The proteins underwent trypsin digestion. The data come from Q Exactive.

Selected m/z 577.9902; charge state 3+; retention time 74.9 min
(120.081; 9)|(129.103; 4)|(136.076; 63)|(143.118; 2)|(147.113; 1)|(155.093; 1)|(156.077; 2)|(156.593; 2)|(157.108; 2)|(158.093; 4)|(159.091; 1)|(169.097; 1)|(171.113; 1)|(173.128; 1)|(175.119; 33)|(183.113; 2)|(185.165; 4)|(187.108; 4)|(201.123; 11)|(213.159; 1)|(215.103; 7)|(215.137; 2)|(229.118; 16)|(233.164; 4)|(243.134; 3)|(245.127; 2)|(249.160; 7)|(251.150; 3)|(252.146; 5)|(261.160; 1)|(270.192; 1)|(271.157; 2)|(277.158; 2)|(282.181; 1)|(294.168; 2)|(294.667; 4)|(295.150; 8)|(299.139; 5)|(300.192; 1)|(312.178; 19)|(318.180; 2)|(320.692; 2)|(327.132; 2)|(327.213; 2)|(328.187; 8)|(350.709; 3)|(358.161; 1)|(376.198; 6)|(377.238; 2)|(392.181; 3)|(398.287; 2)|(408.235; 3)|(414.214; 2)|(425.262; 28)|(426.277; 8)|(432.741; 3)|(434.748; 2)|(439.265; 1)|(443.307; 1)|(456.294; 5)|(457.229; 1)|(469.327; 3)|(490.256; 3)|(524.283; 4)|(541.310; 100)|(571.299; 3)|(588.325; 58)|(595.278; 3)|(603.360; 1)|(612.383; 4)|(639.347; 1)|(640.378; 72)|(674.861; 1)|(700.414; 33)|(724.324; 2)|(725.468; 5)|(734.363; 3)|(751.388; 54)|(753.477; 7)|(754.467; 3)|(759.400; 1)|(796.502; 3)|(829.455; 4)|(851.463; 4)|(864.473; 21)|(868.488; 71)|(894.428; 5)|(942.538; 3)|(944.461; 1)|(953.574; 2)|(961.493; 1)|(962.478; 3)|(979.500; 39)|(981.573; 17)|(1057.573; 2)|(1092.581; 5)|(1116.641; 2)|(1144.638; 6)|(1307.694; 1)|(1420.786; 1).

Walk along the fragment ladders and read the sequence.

Given a precursor m/z of 577.9902 and a charge of 3+, the neutral mass equals 1730.949 Da.

The y series goes from the C-terminus, and its starting value is water plus a proton (19.018):
y1 175.119: +156.101 = R
y2 312.178: +137.059 = H
y3 425.262: +113.084 = L/I
y4 588.325: +163.063 = Y
y5 751.388: +163.063 = Y
y6 864.473: +113.085 = L/I
y7 979.500: +115.027 = D
y8 1092.581: +113.081 = L/I
How far from the last y ion to MH+? 639.38 = residues left unassigned

b series, read from the N-terminus, starting from a proton (1.007):
b2 270.192: +269.185 = a gap, perhaps L/I + R
b3 327.213: +57.021 = G
b5 541.310: +214.097 = a gap, perhaps D + V
b6 640.378: +99.068 = V
b8 868.488: +228.110 = a gap, perhaps D + L/I, or E + V, or M + P
b9 981.573: +113.085 = L/I
b10 1144.638: +163.065 = Y
b11 1307.694: +163.056 = Y
b12 1420.786: +113.092 = L/I
Subtracting water and the last b ion from MH+: 293.16 = a gap, perhaps H + R

Putting the steps together: <gap 269.185>G<gap 214.097>VLDLYYLHR. This is not a full sequence. L stands for leucine or isoleucine, which have the same mass.

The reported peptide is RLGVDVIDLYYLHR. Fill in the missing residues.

269.185 = RL (calculated 269.185)
214.097 = VD (calculated 214.095)
The peptide's calculated mass is 1730.947 Da.

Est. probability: 99%
Peaks accounted for: 136.076 Imm-Y, 143.118 int. LG-CO, 156.593 y2(2+), 157.108 y1-H2O, 158.093 y1-NH3, 171.113 int. LG, 175.119 y1, 185.165 int. VI-CO, 201.123 int. ID-CO, 213.159 int. VI, 229.118 int. ID, 251.150 int. LH, 270.192 b2, 271.157 b5(2+), 294.168 y2-H2O, 294.667 y4(2+), 295.150 y2-NH3, 299.139 int. YY-CO, 312.178 y2, 320.692 b6(2+), 327.132 int. YY, 327.213 b3, 376.198 y5(2+), 377.238 b7(2+), 392.181 int. DLY, 408.235 y3-NH3, 414.214 int. YLH, 425.262 y3, 432.741 y6(2+), 434.748 b8(2+), 490.256 y7(2+), 524.283 b5-NH3, 541.310 b5, 571.299 y4-NH3, 588.325 y4, 612.383 a6, 640.378 b6, 734.363 y5-NH3, 751.388 y5, 851.463 b8-NH3, 864.473 y6, 868.488 b8, 953.574 a9, 961.493 y7-H2O, 962.478 y7-NH3, 979.500 y7, 981.573 b9, 1092.581 y8, 1116.641 a10, 1144.638 b10, 1307.694 b11, 1420.786 b12
Another precursor seems to contribute: VDLEPFPALR/2 at m/z 578.82, with 215.103 b2, 328.187 b3, 456.294 y4, 457.229 b4, 603.360 y5, 700.414 y6, 829.455 y7, 942.538 y8, 1057.573 y9